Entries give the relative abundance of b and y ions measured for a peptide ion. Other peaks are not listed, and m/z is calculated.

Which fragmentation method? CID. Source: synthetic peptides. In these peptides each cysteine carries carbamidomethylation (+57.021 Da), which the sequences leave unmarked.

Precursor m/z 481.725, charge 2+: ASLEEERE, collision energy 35
148.06 5% y1
159.08 8% b2
272.16 5% b3
281.63 1% y4++
304.16 13% y2
346.15 1% y5++
401.20 23% b4
402.69 100% y6++
408.20 14% b7++
433.20 30% y3
446.21 18% y7++
530.25 9% b5
562.25 90% y4
659.29 5% b6
691.29 95% y5
804.37 45% y6
815.39 20% b7
891.41 5% y7

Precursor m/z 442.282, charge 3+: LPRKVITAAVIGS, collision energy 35
163.07 5% y2
184.13 1% b3++
211.14 1% b2
248.17 1% b4++
276.16 3% y3
297.71 3% b5++
354.25 9% b6++
367.25 1% b3
375.22 1% y4
404.77 3% b7++
440.29 1% b8++
446.26 1% y5
495.34 3% b4
525.35 100% b10++
557.85 1% y11++
594.41 3% b5
606.38 1% y12++
610.40 39% b12++
618.35 1% y7
707.49 2% b6
808.54 1% b7
830.50 1% y9
879.58 1% b8
950.61 1% b9
958.59 1% y10
1049.68 1% b10

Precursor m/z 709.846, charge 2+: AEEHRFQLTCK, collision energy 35
201.09 1% b2
307.14 29% y2
312.15 1% b5++
325.17 1% y5++
330.13 1% b3
385.68 1% b6++
408.19 30% y3
449.71 6% b7++
467.19 6% b4
476.76 1% y7++
506.25 16% b8++
521.28 21% y4
545.28 100% y8++
556.78 12% b9++
609.81 86% y9++
623.29 27% b5
636.79 37% b10++
649.33 6% y5
674.33 8% y10++
770.36 12% b6
796.40 20% y6
898.42 41% b7
952.50 16% y7
1011.50 53% b8
1089.56 6% y8
1112.55 26% b9
1218.60 3% y9
1272.58 4% b10
1347.65 1% y10

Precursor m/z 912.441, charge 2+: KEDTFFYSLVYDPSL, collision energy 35
258.14 1% b2
316.19 70% y3
373.17 1% b3
431.21 36% y4
466.21 1% b7++
474.22 1% b4
566.27 1% b9++
594.28 35% y5
615.81 1% b10++
621.29 12% b5
693.35 46% y6
697.34 2% b11++
754.85 5% b12++
768.36 29% b6
803.38 8% b13++
806.43 15% y7
846.89 18% b14++
893.46 37% y8
931.42 42% b7
1018.45 15% b8
1056.52 23% y9
1131.54 67% b9
1203.59 14% y10
1230.60 100% b10
1350.66 2% y11
1393.67 51% b11
1451.71 1% y12
1508.69 78% b12
1566.74 1% y13
1605.75 1% b13
1695.78 1% y14

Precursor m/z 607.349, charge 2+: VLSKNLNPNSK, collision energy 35
213.16 6% b2
234.14 5% y2
280.15 1% y5++
300.19 4% b3
328.21 1% b6++
348.19 3% y3
385.23 1% b7++
428.29 12% b4
445.24 55% y4
457.76 11% y8++
490.78 1% b9++
501.27 100% y9++
534.30 4% b10++
542.33 15% b5
557.81 24% y10++
559.28 27% y5
655.41 12% b6
672.37 20% y6
769.46 40% b7
786.41 67% y7
866.51 2% b8
914.51 10% y8
980.55 6% b9
1001.54 43% y9
1067.58 5% b10
1114.62 1% y10